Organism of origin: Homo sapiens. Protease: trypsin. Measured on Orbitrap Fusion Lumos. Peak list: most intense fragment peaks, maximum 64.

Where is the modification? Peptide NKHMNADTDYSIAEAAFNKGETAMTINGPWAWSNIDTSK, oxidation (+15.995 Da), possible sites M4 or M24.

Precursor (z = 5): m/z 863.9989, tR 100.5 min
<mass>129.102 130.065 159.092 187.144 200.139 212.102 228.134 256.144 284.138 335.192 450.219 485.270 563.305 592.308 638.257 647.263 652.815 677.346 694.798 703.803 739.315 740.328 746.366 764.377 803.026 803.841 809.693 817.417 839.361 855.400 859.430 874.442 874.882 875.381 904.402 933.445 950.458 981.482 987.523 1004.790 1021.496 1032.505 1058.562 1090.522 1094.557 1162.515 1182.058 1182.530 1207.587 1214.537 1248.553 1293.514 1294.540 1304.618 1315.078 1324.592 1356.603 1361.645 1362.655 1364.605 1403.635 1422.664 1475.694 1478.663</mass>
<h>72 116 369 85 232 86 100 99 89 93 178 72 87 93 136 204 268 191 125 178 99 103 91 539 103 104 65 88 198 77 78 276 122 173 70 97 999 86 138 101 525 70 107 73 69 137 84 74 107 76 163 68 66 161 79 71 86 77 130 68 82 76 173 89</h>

Site = M4; peptide = NKHM(+15.99)NADTDYSIAEAAFNKGETAMTINGPWAWSNIDTSK. A modification at M4 accounts for b11++ at 647.263, b12++ at 703.803 and b15++ at 839.361, whereas one at M24 does not.

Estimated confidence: 98%
Identified fragments:
129.10 → y1-H2O+
159.09 → y3-H2O++
200.14 → internal-IN-CO
228.13 → internal-IN
256.14 → internal-PW-CO
284.14 → internal-PW
335.19 → y3+
450.22 → y4+
563.31 → y5+
638.26 → b11-H2O++
647.26 → b11++
652.82 → y11++
677.35 → y6+
694.80 → b12-H2O++
703.80 → b12++
739.32 → b13++
746.37 → y7-H2O+
764.38 → y7+
803.84 → b14++
839.36 → b15++
874.88 → b16++
875.38 → b16++ isotope
950.46 → y8+
1004.79 → b28+++
1021.50 → y9+
1162.52 → b21++
1207.59 → y10+
1248.55 → b23++
1293.51 → b11+
1304.62 → y11+
1361.65 → y12+
1364.61 → b25++
1475.69 → y13+